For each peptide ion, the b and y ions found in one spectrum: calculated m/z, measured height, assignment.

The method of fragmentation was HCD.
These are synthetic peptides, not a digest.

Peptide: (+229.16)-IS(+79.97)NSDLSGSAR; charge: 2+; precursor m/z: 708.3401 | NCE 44
175.119(100%) y1+
246.156(12%) y2+
333.188(7%) y3+
343.254(32%) b1+
390.210(12%) y4+
477.242(18%) y5+
590.326(90%) y6+
705.353(5%) y7+
792.385(7%) y8+
826.355(5%) b5+
906.428(7%) y9+

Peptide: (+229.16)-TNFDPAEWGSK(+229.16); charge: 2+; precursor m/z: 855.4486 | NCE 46
331.218(60%) b1+
376.276(35%) y1+
445.261(58%) b2+
463.308(27%) y2+
520.329(44%) y3+
592.329(24%) b3+
690.343(9%) y10++
706.409(26%) y4+
707.356(100%) b4+
804.409(5%) b5+
835.451(6%) y5+
875.446(9%) b6+
906.488(4%) y6+
1003.541(14%) y7+
1004.489(7%) b7+

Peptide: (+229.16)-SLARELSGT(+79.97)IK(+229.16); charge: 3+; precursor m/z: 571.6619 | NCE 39
245.184(3%) y2++
317.202(10%) b1+
329.216(25%) b4++
376.276(100%) y1+
393.737(20%) b5++
430.286(17%) b2+
450.279(6%) b6++
489.360(50%) y2+
493.795(9%) b7++
501.323(25%) b3+
522.306(12%) b8++
657.424(4%) b4+
986.583(4%) b7+

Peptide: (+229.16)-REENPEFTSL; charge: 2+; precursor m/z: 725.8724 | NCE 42
132.102(12%) y1+
219.134(22%) y2+
320.182(2%) y3+
386.271(8%) b1+
428.230(35%) b5++
492.751(100%) b6++
515.314(4%) b2+
566.285(18%) b7++
616.809(3%) b8++
644.357(12%) b3+
660.325(1%) b9++
758.399(23%) b4+
855.452(2%) b5+
984.495(22%) b6+
1131.563(2%) b7+